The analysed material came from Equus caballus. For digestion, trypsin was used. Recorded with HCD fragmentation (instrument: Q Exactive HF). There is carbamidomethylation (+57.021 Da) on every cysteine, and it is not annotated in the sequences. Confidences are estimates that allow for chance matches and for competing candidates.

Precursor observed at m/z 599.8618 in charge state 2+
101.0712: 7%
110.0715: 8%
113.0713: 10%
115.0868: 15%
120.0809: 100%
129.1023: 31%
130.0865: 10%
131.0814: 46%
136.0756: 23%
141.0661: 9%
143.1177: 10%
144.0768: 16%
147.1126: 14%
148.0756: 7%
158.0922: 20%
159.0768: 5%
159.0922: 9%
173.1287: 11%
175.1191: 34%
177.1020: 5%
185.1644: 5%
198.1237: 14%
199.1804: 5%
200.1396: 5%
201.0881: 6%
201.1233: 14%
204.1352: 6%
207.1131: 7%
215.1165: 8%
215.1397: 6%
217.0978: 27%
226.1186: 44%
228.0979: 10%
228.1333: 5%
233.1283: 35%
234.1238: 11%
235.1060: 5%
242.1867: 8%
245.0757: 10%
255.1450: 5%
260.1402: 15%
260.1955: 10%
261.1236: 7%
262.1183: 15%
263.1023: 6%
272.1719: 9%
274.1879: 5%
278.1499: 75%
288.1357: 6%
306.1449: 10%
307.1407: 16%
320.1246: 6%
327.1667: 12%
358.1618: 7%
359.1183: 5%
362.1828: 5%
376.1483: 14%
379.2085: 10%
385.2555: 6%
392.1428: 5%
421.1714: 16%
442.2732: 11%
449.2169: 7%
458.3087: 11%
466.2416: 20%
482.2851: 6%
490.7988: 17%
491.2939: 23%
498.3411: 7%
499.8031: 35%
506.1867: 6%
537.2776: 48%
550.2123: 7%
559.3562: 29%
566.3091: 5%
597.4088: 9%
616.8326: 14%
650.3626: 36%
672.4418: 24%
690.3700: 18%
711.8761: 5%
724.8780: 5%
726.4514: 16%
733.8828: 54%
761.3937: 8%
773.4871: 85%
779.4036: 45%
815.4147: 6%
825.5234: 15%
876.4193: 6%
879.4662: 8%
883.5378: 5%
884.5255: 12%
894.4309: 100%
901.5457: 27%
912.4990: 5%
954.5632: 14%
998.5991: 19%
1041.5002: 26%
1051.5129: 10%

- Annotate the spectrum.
  y1+: 175.1191
y2+: 274.1879
y4+: 458.3087
y5+: 559.3562
y6+: 672.4418
y7+: 773.4871
y8+: 901.5457
y9+: 998.5991
y9++: 499.8031
b2+: 201.1233
y1-NH3+: 158.0922
y8-H2O+: 883.5378
y8-NH3+: 884.5255
y8-H2O++: 442.2732
y9-H2O++: 490.7988
y9-NH3++: 491.2939
a2+: 173.1287
int(PQT): 327.1667
Q immonium: 101.0712

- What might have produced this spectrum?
  1. LSPQTLTAIVR: almost certain, 99%

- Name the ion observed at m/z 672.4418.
  The peak at m/z 672.4418 comes from y6+, that is, the last 6 residues (LTAIVR), charge 1+.

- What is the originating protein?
  Grancalcin (GCA, F7BK61), residues 158 to 168; it is shared, with other genes numbering 1.